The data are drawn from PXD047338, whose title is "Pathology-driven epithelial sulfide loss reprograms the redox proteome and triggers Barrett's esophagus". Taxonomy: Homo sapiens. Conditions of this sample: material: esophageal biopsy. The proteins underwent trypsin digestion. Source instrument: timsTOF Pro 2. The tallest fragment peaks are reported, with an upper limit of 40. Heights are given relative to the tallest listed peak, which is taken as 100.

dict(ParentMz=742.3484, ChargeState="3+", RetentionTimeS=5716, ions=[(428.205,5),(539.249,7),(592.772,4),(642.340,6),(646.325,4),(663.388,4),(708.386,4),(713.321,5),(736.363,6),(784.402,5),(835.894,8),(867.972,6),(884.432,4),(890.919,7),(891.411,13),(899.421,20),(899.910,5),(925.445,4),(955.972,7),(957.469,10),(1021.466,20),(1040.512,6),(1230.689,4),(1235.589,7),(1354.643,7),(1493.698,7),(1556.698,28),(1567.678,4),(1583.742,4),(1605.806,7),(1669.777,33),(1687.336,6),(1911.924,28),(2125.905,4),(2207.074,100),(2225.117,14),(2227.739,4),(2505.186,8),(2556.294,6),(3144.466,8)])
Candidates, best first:
- QWIQISDAVYHM(ox)VYEQAK (high)
Formula: C101H149N25O30S
Calculated mass: 2224.0623 Da
Mass error: -17.5 ppm
Share of listed intensity explained: 35%
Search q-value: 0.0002
Measured neutral mass: 2224.023 Da
Fragment matches: y9 2+ = 592.772, parent-H2O 3+ = 736.363, y7 = 884.432, y15-NH3 2+ = 890.919, y15 2+ = 899.421, b8-NH3 = 925.445, y16 2+ = 955.972, y8-CH4SO = 957.469, y8 = 1021.466, y17-NH3 2+ = 1040.512, y11 = 1354.643, y13 = 1556.698, y14 = 1669.777